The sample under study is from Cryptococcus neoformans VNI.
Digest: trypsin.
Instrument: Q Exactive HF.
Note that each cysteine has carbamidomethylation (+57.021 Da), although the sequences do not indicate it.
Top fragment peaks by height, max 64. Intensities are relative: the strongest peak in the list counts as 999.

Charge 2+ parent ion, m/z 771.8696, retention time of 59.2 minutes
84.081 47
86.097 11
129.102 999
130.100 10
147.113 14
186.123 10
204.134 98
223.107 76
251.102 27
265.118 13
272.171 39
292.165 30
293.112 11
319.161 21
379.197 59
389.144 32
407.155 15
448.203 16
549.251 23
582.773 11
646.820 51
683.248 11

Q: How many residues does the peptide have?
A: 13 residues long.

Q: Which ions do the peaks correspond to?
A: {"y1": 147.113, "y2": 204.134, "y3": 319.161, "y4": 448.203, "y5": 549.251, "y10^2+": 582.773, "y11^2+": 646.820, "b2": 251.102, "b3": 379.197, "y1-H2O": 129.102, "y2-H2O": 186.123, "a2": 223.107, "Imm-K-NH3": 84.081, "Imm-L/I": 86.097}

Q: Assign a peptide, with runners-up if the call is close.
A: SYKPEELFTEDGK [secure, 99%]